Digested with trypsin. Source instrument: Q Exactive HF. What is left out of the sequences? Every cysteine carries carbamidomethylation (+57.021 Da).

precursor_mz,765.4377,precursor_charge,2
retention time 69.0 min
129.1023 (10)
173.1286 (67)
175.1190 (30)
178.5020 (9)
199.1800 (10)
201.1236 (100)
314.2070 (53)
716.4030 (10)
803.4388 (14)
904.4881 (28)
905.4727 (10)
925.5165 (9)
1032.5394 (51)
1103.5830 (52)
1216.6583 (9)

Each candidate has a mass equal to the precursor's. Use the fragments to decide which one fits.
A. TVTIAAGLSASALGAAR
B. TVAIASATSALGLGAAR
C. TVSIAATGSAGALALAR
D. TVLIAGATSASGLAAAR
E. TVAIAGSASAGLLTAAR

(D)

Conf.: 0.99
Fragment ions: {"201.1236": "b2", "173.1286": "a2", "314.2070": "b3", "1103.5830": "y13", "1032.5394": "y12", "175.1190": "y1", "904.4881": "y10", "803.4388": "y9", "716.4030": "y8", "1216.6583": "y14"}